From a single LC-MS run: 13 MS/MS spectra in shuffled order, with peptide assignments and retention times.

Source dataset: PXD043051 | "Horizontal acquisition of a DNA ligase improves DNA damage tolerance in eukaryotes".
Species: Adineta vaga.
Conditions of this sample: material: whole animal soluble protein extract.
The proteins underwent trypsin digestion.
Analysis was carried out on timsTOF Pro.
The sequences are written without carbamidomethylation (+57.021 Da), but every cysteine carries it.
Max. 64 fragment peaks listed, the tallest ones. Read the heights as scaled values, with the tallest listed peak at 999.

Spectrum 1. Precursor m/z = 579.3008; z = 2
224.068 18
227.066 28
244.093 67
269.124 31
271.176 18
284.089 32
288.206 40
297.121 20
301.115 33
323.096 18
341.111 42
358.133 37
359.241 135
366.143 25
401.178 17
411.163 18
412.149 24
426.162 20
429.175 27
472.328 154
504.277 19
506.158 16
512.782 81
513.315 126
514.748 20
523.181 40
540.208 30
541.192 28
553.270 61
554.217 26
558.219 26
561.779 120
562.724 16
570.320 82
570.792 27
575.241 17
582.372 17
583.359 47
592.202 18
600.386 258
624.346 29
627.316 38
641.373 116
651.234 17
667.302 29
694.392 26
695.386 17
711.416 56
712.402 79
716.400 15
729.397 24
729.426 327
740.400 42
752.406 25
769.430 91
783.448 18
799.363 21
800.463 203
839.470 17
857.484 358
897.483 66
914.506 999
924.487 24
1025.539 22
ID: DQGGAEQLALR, probability 99%
Annotated peaks: 914.51 = y9+, 857.48 = y8+, 729.43 = y6+, 600.39 = y5+, 800.46 = y7+, 472.33 = y4+, 359.24 = y3+, 512.78 = y10-H2O++, 712.40 = y6-NH3+, 244.09 = b2+, 897.48 = y9-NH3+, 711.42 = y6-H2O+, 583.36 = y5-NH3+, 341.11 = b4-NH3+, 288.21 = y2+, 358.13 = b4+, 301.12 = b3+, 284.09 = b3-NH3+, 540.21 = b6-H2O+, 541.19 = b6-NH3+, 227.07 = b2-NH3+, 570.79 = prec-NH3++, 429.18 = b5+, 558.22 = b6+, 412.15 = b5-NH3+, 1025.54 = y10-NH3+, 799.36 = b8+, 783.45 = y7-NH3+, 411.16 = b5-H2O+, 271.18 = y2-NH3+, 401.18 = a5+, 839.47 = y8-H2O+
RT (min): 32.9

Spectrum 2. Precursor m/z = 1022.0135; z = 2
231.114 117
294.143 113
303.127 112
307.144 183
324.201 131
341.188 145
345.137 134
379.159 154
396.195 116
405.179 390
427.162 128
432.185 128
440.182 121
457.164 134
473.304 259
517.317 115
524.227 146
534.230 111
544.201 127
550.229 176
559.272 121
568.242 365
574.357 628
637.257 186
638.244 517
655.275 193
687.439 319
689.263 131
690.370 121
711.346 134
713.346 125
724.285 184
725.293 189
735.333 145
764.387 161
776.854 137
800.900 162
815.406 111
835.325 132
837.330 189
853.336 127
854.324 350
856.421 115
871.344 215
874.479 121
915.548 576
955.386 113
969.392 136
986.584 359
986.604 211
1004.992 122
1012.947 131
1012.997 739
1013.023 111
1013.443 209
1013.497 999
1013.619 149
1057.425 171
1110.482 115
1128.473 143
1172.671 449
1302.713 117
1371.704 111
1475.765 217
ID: QFEYSSEWADLITNLVK, probability 99%
Annotated peaks: 1013.50 = prec-NH3++, 1013.00 = prec-H2O++, 574.36 = y5+, 915.55 = y8+, 638.24 = b5-NH3+, 1172.67 = y10+, 405.18 = b3+, 568.24 = b4+, 986.58 = y9+, 854.32 = b7-NH3+, 687.44 = y6+, 473.30 = y4+, 1475.77 = y13+, 871.34 = b7+, 655.28 = b5+, 637.26 = b5-H2O+, 724.29 = b6-H2O+, 550.23 = b4-H2O+, 1057.43 = b8+, 1128.47 = b9+, 853.34 = b7-H2O+, 440.18 = internal FEY, 1371.70 = y12-NH3+
RT (min): 96.7

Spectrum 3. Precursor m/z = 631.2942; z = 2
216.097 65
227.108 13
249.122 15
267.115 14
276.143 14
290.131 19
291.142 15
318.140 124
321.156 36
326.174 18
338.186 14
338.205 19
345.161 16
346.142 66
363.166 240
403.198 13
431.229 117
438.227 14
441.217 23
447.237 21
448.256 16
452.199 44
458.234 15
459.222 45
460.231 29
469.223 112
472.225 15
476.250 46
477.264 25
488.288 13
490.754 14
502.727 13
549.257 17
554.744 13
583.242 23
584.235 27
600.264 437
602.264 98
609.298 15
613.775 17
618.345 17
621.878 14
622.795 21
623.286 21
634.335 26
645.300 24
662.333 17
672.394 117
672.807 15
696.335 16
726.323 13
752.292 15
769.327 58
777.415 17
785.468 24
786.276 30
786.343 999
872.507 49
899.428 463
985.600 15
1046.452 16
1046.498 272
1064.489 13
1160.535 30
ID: TNFLWMMYR, probability 99%
Annotated peaks: 786.34 = y5+, 899.43 = y6+, 600.26 = y4+, 1046.50 = y7+, 363.17 = b3+, 469.22 = y3+, 346.14 = b3-NH3+, 216.10 = b2+, 476.25 = b4+, 459.22 = b4-NH3+, 452.20 = y3-NH3+, 321.16 = y2-NH3+, 1160.54 = y8+, 634.34 = a5+, 645.30 = b5-NH3+, 583.24 = y4-NH3+, 447.24 = internal FLW, 662.33 = b5+, 448.26 = a4+, 458.23 = b4-H2O+, 338.19 = y2+
RT (min): 76.2

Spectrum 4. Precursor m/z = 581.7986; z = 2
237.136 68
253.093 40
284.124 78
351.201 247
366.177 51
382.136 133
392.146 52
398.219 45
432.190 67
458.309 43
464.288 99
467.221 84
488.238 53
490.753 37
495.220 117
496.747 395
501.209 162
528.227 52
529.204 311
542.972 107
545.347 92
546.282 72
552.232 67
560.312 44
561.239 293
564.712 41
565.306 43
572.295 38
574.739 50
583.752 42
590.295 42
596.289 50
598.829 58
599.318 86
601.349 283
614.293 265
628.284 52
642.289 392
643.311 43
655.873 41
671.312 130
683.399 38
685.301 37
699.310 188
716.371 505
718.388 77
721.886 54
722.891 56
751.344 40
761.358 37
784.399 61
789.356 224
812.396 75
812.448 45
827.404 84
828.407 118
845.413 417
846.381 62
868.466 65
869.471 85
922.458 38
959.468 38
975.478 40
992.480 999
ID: AVFEDHIFGK, probability 99%
Annotated peaks: 992.48 = y8+, 716.37 = y6+, 845.41 = y7+, 496.75 = y8++, 529.20 = internal FEDH, 601.35 = y5+, 351.20 = y3+, 699.31 = b6+, 382.14 = internal EDH, 671.31 = a6+, 495.22 = internal EDHI, 464.29 = y4+, 827.40 = y7-H2O+, 812.40 = b7+, 546.28 = y9++, 784.40 = a7+, 488.24 = y8-NH3++, 392.15 = internal FED, 366.18 = internal DHI, 398.22 = internal HIF, 253.09 = internal DH, 959.47 = b8+
RT (min): 43.3

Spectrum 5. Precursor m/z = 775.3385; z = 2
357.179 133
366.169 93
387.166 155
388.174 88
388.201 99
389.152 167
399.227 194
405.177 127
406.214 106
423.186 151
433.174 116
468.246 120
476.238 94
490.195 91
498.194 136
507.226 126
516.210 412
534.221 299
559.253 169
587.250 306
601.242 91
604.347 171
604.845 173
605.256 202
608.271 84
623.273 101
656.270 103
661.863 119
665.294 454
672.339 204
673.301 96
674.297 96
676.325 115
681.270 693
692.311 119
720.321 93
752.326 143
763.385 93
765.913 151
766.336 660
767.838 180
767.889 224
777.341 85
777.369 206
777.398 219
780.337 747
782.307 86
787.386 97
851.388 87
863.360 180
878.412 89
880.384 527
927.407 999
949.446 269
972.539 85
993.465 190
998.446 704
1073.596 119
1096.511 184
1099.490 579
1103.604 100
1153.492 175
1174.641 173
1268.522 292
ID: EGTYTAFVCDQMK, probability 99%
Annotated peaks: 927.41 = y7+, 780.34 = y6+, 998.45 = y8+, 681.27 = y5+, 766.34 = prec-H2O++, 1099.49 = y9+, 534.22 = b5-H2O+, 605.26 = b6-H2O+, 423.19 = internal GTYT, 752.33 = b7-H2O+, 433.17 = b4-H2O+, 406.21 = y3+, 623.27 = b6+, 388.20 = y3-H2O+, 673.30 = y11-H2O++, 366.17 = internal TYT, 851.39 = b8-H2O+
RT (min): 49.1

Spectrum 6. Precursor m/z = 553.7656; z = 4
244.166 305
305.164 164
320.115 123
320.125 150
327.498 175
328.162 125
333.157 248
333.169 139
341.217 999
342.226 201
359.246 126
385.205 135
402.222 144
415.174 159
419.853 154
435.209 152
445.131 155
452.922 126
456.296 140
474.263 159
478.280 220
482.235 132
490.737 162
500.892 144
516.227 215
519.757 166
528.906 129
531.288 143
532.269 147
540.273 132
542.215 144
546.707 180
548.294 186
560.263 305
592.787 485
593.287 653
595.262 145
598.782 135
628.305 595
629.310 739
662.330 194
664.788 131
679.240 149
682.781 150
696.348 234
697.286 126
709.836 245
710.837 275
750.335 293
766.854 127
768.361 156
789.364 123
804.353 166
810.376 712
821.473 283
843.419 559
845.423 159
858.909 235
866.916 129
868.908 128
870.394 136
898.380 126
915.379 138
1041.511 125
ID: FGQFLSNYAFGHFMSHPPK, probability 99%
Annotated peaks: 341.22 = y3+, 810.38 = y14++, 593.29 = y10++ 13C, 628.31 = y11++, 843.42 = y7+, 592.79 = y10++, 244.17 = y2+, 750.34 = b13-NH3++, 333.16 = b3+, 709.84 = y12++, 696.35 = y6+, 478.28 = y4+, 662.33 = b6-H2O+, 327.50 = y8+++, 305.16 = a3+, 490.74 = y8++, 482.24 = y8-NH3++, 866.92 = y15++, 766.85 = y13++
RT (min): 67.4

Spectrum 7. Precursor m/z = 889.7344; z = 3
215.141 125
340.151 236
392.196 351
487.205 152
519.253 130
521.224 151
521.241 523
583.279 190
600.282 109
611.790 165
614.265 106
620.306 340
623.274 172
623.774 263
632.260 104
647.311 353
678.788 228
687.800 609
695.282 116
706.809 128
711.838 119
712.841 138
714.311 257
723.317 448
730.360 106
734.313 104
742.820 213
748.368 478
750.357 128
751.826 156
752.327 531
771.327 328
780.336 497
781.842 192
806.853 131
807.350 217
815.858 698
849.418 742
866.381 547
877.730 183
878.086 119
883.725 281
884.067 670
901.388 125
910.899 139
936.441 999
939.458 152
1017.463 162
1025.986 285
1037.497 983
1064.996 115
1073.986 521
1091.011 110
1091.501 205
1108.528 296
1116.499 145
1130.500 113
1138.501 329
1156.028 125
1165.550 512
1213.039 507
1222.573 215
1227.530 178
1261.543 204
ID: EIDEMNDRLEEAGGATSTQVEMNK, probability 99%
Annotated peaks: 936.44 = y8+, 1037.50 = y9+, 849.42 = y7+, 815.86 = b15++, 884.07 = prec-NH3+++, 687.80 = b11++, 866.38 = b16++, 521.24 = y4+, 1073.99 = b20++, 1165.55 = y11+, 1213.04 = y22++, 780.34 = b14++, 748.37 = y6+, 723.32 = b12++, 647.31 = y13++, 392.20 = y3+, 620.31 = y5+, 1138.50 = b21++, 771.33 = b14-H2O++, 1108.53 = y10+, 883.73 = prec-H2O+++, 623.77 = b10++ 13C, 714.31 = b12-H2O++, 340.15 = b3-H2O+, 678.79 = b11-H2O++, 807.35 = b15-NH3++, 1222.57 = y12+, 742.82 = b13-H2O++, 1091.50 = y10-NH3+, 583.28 = y11++, 1227.53 = b10-H2O+, 623.27 = b10++, 611.79 = y12++, 751.83 = b13++, 487.21 = b4+, 1116.50 = b9+, 806.85 = b15-H2O++, 519.25 = y9++, 215.14 = a2+, 901.39 = b17-NH3++, 711.84 = y14++, 1065.00 = b20-H2O++, 1091.01 = y20++, 614.27 = b10-H2O++, 730.36 = y6-H2O+
RT (min): 49.6

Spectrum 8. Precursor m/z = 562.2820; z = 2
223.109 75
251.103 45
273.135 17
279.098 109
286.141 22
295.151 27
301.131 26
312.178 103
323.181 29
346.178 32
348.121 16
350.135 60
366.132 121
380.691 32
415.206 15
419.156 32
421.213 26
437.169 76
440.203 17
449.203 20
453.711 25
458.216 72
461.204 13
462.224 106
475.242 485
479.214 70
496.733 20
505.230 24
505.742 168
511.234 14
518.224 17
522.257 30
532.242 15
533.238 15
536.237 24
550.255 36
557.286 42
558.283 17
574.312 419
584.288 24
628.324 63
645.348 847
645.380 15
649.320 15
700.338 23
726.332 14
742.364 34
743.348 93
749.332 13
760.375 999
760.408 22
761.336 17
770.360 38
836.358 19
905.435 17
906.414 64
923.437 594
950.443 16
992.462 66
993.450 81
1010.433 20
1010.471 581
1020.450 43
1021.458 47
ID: LSYDAVYHR, probability 99%
Annotated peaks: 760.38 = y6+, 645.35 = y5+, 923.44 = y7+, 1010.47 = y8+, 475.24 = y3+, 574.31 = y4+, 505.74 = y8++, 366.13 = internal SYD, 279.10 = internal YD, 462.22 = y7++, 312.18 = y2+, 743.35 = y6-NH3+, 993.45 = y8-NH3+, 437.17 = internal SYDA, 223.11 = internal SY-CO, 458.22 = y3-NH3+, 479.21 = b4+, 992.46 = y8-H2O+, 906.41 = y7-NH3+, 628.32 = y5-NH3+, 350.14 = internal YDA, 251.10 = internal SY, 557.29 = y4-NH3+, 550.26 = b5+, 742.36 = y6-H2O+, 346.18 = b3-H2O+, 380.69 = y6++, 522.26 = a5+, 323.18 = y5++, 295.15 = y2-NH3+, 301.13 = internal YH, 453.71 = y7-NH3++, 286.14 = internal DAV, 496.73 = y8-H2O++, 449.20 = internal YDAV, 905.44 = y7-H2O+, 273.14 = internal YH-CO, 348.12 = internal SYD-H2O, 649.32 = b6+, 532.24 = b5-H2O+, 461.20 = b4-H2O+
RT (min): 27.7

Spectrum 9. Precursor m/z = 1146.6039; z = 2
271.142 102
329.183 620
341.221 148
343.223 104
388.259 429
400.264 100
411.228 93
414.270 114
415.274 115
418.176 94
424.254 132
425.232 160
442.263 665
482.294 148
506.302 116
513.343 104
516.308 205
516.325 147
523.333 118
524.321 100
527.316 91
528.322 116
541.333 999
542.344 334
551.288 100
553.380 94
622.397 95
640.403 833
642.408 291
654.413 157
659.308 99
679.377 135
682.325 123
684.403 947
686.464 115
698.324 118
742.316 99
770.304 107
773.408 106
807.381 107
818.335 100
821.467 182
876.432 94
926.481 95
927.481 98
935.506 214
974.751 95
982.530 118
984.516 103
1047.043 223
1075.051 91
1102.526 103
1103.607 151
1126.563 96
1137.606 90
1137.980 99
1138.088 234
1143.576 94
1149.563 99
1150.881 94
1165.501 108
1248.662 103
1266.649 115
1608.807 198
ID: SLQLVVLDCDTINHPAQLQK, probability 99%
Annotated peaks: 541.33 = b5+, 684.40 = y6+, 640.40 = b6+, 442.26 = b4+, 329.18 = b3+, 388.26 = y3+, 1138.09 = prec-NH3++, 935.51 = y8+, 516.31 = y4+, 1608.81 = b14+, 821.47 = y7+, 425.23 = b4-NH3+, 341.22 = internal QLV, 424.25 = b4-H2O+, 523.33 = b5-H2O+, 982.53 = y17++, 414.27 = a4+, 513.34 = a5+, 1126.56 = b10-NH3+, 622.40 = b6-H2O+, 876.43 = y15++, 1143.58 = b10+, 1137.61 = prec-H2O++
RT (min): 66.2

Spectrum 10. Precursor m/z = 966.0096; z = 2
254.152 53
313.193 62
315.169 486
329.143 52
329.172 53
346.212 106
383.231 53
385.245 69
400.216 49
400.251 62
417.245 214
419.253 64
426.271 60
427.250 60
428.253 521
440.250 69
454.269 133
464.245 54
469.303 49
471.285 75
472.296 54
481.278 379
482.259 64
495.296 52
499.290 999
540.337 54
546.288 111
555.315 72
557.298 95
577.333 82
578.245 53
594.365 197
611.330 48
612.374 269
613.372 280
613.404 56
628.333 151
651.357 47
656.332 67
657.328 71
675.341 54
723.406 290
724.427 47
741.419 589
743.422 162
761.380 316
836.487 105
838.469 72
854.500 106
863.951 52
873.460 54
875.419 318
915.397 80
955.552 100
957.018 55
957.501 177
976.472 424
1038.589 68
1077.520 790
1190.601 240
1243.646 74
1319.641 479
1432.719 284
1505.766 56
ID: SVQLAIEITTNSQEAQAK, probability 99%
Annotated peaks: 499.29 = b5+, 1077.52 = y10+, 741.42 = b7+, 428.25 = b4+, 315.17 = b3+, 1319.64 = y12+, 976.47 = y9+, 481.28 = b5-H2O+, 875.42 = y8+, 761.38 = y7+, 723.41 = b7-H2O+, 1432.72 = y13+, 612.37 = b6+, 1190.60 = y11+, 417.25 = y4+, 594.37 = b6-H2O+, 957.50 = prec-NH3++, 546.29 = y5+, 346.21 = y3+, 854.50 = b8+, 836.49 = b8-H2O+, 955.55 = b9+, 657.33 = y6-NH3+, 1038.59 = b10-H2O+, 656.33 = y6-H2O+, 482.26 = b5-NH3+, 426.27 = internal QLAI, 957.02 = prec-H2O++, 863.95 = y16-H2O++, 400.22 = y4-NH3+
RT (min): 58.5

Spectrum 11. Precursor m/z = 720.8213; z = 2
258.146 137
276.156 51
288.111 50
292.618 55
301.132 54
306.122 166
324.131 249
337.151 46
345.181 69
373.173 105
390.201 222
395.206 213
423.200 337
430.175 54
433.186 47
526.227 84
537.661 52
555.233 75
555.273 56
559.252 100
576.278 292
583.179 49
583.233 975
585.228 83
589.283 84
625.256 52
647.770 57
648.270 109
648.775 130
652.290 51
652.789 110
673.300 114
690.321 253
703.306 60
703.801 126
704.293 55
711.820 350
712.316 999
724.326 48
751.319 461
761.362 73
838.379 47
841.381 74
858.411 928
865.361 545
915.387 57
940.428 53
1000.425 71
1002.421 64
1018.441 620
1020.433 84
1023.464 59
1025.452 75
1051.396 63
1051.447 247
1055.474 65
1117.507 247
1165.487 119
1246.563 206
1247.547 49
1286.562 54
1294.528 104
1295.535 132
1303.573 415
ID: HGEVCPANWNEK, probability 99%
Annotated peaks: 712.32 = prec-NH3++, 583.23 = b5+, 858.41 = y7+, 1018.44 = y8+, 865.36 = b8+, 751.32 = b7+, 1303.57 = y11+, 711.82 = prec-H2O++, 423.20 = b4+, 576.28 = y4+, 690.32 = y5+, 324.13 = b3+, 1051.45 = b9+, 1117.51 = y9+, 390.20 = y3+, 395.21 = a4+, 1246.56 = y10+, 306.12 = b3-H2O+, 258.15 = y2-H2O+, 1295.54 = b11+ 13C, 1165.49 = b10+, 673.30 = y5-NH3+, 373.17 = y3-NH3+, 1294.53 = b11+, 559.25 = y9++, 526.23 = b9++, 555.23 = a5+, 841.38 = y7-NH3+, 761.36 = y6+, 1000.43 = y8-H2O+, 647.77 = b11++, 301.13 = internal NW, 430.18 = internal WNE, 1286.56 = y11-NH3+, 276.16 = y2+, 652.29 = y11++, 433.19 = b8++
RT (min): 17.8

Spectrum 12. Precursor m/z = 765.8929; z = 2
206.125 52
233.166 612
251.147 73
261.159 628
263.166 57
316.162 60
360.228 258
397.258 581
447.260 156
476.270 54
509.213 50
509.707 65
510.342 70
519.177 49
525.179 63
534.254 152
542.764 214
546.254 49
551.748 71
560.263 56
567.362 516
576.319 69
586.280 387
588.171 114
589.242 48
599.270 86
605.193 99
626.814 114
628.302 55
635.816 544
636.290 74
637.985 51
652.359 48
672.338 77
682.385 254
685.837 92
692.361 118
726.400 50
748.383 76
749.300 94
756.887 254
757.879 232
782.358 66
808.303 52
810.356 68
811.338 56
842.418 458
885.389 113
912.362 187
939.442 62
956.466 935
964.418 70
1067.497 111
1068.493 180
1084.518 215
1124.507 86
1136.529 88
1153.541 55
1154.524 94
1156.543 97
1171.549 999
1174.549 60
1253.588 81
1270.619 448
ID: FLVSQNCDGLHLK, probability 99%
Annotated peaks: 1171.55 = y10+, 956.47 = y8+, 261.16 = b2+, 233.17 = a2+, 397.26 = y3+, 635.82 = y11++, 567.36 = y5+, 842.42 = y7+, 1270.62 = y11+, 586.28 = y10++, 360.23 = b3+, 682.39 = y6+, 756.89 = prec-H2O++, 1084.52 = y9+, 542.76 = y9++, 447.26 = b4+, 534.25 = y9-NH3++, 692.36 = y12++, 626.81 = y11-H2O++, 1067.50 = y9-NH3+, 1154.52 = y10-NH3+, 1253.59 = b11-H2O+, 672.34 = b6-NH3+, 636.29 = b11++, 510.34 = y4+, 964.42 = b8+, 939.44 = y8-NH3+, 1153.54 = y10-H2O+
RT (min): 43.7

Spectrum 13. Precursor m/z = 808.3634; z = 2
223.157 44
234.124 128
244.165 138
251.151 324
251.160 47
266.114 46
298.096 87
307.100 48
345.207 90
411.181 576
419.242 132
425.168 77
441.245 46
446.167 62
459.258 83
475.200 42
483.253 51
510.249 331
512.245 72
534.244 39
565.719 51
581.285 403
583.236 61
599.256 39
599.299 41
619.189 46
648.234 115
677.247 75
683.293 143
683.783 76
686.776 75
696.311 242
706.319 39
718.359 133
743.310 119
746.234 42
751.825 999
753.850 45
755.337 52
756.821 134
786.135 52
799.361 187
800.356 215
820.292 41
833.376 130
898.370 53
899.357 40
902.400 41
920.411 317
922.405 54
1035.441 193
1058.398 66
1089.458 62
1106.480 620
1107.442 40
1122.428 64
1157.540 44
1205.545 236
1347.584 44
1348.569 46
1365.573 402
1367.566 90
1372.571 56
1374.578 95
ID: IHCVADSDCVNTPK, probability 99%
Annotated peaks: 751.83 = y13++, 1106.48 = y10+, 411.18 = b3+, 581.29 = b5+, 1365.57 = y12+, 510.25 = b4+, 251.15 = b2+, 920.41 = y8+, 696.31 = b6+, 1205.55 = y11+, 1035.44 = y9+, 799.36 = prec-H2O++, 683.29 = y12++, 244.17 = y2+, 718.36 = y6+, 833.38 = y7+, 743.31 = y13-NH3++, 345.21 = y3+, 298.10 = internal HC, 459.26 = y4+, 686.78 = b12++, 1058.40 = b9+, 1089.46 = y10-NH3+, 446.17 = internal CVAD, 1372.57 = b12+, 898.37 = b8+, 1348.57 = y12-NH3+, 441.25 = y4-H2O+, 1347.58 = y12-H2O+, 223.16 = a2+, 475.20 = internal CVNT, 902.40 = y8-H2O+
RT (min): 19.3